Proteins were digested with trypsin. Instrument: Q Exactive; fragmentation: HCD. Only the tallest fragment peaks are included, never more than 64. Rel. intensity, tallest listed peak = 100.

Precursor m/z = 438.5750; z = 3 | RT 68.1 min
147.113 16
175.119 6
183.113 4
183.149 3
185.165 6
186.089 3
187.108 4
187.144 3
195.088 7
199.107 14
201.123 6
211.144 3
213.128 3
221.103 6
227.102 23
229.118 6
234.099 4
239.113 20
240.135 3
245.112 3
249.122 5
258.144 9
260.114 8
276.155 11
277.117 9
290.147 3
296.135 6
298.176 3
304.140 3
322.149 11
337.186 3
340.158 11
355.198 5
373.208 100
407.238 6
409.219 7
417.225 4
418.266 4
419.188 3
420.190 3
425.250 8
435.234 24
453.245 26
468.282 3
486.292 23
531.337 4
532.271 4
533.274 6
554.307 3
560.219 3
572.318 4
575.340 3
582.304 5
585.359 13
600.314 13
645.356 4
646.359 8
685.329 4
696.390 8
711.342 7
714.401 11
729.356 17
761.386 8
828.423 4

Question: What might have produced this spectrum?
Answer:
- HTTIFEVLPQ(deam)K - 99%

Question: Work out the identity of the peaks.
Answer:
y1: 147.113
y2: 276.155
y3: 373.208
y3^2: 187.108
y4: 486.292
y5: 585.359
y6: 714.401
b2: 239.113
b3: 340.158
b4: 453.245
b5: 600.314
b6: 729.356
b7: 828.423
y2-18: 258.144
y3-18: 355.198
y4-18: 468.282
y6-18: 696.390
b2-18: 221.103
b3-18: 322.149
b4-18: 435.234
b5-18: 582.304
b6-18: 711.342
a4: 425.250
a5: 572.318
LP-28 internal: 183.149
PQ(deam)-28 internal: 199.107
EV-28 internal: 201.123
LP internal: 211.144
PQ(deam) internal: 227.102
EV internal: 229.118
FE-28 internal: 249.122
FE internal: 277.117

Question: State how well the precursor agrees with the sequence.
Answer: Calculation gives m/z 438.5748, hence an error of +0.4 ppm.

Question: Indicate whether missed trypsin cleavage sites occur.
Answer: No site was missed.

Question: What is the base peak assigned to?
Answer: The peak at m/z 373.208 belongs to y3, i.e. the last 3 residues (PQK), charge 1+.

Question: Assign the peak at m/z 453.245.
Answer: The peak at m/z 453.245 comes from b4, that is, the first 4 residues (HTTI), charge 1+.